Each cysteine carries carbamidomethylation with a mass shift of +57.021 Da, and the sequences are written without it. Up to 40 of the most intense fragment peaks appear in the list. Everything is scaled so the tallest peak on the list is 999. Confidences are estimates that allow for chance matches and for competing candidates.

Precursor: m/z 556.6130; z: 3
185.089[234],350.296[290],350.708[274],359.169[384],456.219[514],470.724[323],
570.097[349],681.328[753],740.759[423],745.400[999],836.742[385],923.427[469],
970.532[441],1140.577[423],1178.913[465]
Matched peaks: b3+ at 359.169, b4+ at 456.219, b6+ at 681.328, y6+ at 745.400, b8+ at 923.427
Likeliest peptide: SRDPPQQNPSWISR, probable, 90%
Modified residues: none | Calculated mass: 1666.8176 Da | Bonds covered: 4 of 13 | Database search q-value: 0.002

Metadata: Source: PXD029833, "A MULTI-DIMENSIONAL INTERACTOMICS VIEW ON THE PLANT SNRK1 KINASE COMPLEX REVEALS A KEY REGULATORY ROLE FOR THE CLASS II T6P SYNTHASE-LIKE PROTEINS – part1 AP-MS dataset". The material is from Arabidopsis thaliana. Peptides were produced with trypsin as the protease.